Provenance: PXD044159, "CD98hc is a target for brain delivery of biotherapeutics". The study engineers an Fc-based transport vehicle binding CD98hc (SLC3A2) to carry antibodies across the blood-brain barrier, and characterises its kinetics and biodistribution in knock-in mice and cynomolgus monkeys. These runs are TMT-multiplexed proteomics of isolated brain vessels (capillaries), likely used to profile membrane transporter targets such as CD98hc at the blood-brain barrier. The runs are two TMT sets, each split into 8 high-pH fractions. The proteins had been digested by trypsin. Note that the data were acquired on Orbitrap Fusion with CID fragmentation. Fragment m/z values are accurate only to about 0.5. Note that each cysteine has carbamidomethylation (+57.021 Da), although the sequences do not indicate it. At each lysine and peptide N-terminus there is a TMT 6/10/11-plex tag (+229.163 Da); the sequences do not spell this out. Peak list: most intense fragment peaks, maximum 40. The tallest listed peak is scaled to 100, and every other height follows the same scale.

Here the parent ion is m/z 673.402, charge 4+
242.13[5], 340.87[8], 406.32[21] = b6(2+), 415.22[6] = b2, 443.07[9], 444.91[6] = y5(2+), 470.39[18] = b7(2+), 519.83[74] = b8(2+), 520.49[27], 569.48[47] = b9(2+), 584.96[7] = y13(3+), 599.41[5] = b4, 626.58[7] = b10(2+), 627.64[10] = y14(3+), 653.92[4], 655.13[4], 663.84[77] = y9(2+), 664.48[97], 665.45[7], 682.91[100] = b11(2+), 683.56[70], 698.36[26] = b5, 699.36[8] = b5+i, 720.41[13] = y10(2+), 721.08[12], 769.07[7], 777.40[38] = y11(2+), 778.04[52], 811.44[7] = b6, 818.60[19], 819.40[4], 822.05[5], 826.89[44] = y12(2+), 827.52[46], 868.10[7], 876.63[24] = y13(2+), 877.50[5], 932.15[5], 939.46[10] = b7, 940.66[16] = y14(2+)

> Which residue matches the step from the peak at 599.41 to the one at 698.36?
The difference is 98.95, which corresponds to valine (V), residue mass 99.07.

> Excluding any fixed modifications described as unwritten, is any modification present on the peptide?
No, nothing to report.

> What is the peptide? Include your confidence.
GQPSVLQVVNLPIVERPVCK (confident)

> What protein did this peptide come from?
Prothrombin (F2, P00734), residues 518 to 537.

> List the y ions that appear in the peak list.
y5, y9, y10, y11, y12, y13 and y14.